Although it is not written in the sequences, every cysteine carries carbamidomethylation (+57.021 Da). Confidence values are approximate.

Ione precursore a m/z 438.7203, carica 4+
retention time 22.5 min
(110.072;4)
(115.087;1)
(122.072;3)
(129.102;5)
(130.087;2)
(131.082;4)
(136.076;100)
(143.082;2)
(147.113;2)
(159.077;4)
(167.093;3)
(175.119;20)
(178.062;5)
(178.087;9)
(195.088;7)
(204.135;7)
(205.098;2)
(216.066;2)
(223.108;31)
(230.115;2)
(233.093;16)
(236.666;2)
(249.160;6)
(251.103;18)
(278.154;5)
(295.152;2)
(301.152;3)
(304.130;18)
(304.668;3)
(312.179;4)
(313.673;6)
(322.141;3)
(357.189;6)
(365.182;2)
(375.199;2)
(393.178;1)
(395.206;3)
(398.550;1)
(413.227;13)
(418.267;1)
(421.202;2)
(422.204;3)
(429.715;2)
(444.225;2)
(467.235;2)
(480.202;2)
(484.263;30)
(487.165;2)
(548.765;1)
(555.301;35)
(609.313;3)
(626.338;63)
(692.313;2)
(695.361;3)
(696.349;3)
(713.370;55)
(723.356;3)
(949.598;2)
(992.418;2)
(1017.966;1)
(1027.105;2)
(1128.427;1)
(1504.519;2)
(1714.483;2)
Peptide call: (+43.01)-N(+0.98)EALYKLYSAAATHR
How sure: 0.85
Close rivals: (+43.01)-NEALYKLYSAAATHR picked at isotope +1 (0.05)
Calculated monoisotopic mass: 1750.8638 Da
Mass error: -6.7 ppm
Share of listed intensity explained: 83%
Bond coverage: 7 of 14
Peak assignments (first sequence):
(110.072;4) "imm. H"
(115.087;1) "internal AA-CO"
(122.072;3) "?"
(129.102;5) "?"
(130.087;2) "?"
(131.082;4) "internal SA-CO"
(136.076;100) "imm. Y"
(143.082;2) "internal AA"
(147.113;2) "?"
(159.077;4) "internal SA"
(167.093;3) "?"
(175.119;20) "y1"
(178.062;5) "?"
(178.087;9) "?"
(195.088;7) "?"
(204.135;7) "?"
(205.098;2) "?"
(216.066;2) "?"
(223.108;31) "internal YS-CO"
(230.115;2) "internal SAA"
(233.093;16) "internal YS-H2O"
(236.666;2) "?"
(249.160;6) "?"
(251.103;18) "internal YS"
(278.154;5) "y5 2+"
(295.152;2) "y2-NH3"
(301.152;3) "internal SAAA"
(304.130;18) "internal YSA-H2O"
(304.668;3) "y6-H2O 2+"
(312.179;4) "y2"
(313.673;6) "y6 2+"
(322.141;3) "internal YSA"
(357.189;6) "y7 2+"
(365.182;2) "?"
(375.199;2) "?"
(393.178;1) "internal YSAA"
(395.206;3) "?"
(398.550;1) "?"
(413.227;13) "y3"
(418.267;1) "?"
(421.202;2) "?"
(422.204;3) "?"
(429.715;2) "?"
(444.225;2) "?"
(467.235;2) "y4-NH3"
(480.202;2) "?"
(484.263;30) "y4"
(487.165;2) "?"
(548.765;1) "?"
(555.301;35) "y5"
(609.313;3) "y6-NH3"
(626.338;63) "y6"
(692.313;2) "?"
(695.361;3) "y7-H2O"
(696.349;3) "y7-NH3"
(713.370;55) "y7"
(723.356;3) "?"
(949.598;2) "?"
(992.418;2) "?"
(1017.966;1) "?"
(1027.105;2) "?"
(1128.427;1) "?"
(1504.519;2) "?"
(1714.483;2) "?"

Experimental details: The sample analysed here came from Homo sapiens. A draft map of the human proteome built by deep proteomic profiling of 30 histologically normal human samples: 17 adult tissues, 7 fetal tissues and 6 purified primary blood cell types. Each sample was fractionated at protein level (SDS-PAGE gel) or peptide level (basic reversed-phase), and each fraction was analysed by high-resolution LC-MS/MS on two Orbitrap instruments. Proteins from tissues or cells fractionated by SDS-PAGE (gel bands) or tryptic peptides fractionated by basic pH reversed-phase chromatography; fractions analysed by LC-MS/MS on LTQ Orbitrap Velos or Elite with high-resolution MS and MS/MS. Sample conditions: clinical group: histologically normal; time: adult; material: frontal cortex; extract: basic reversed-phase peptide fractionation; method: basic reversed-phase fractionation, LTQ Orbitrap Elite; fraction: 01. Acquired with HCD fragmentation.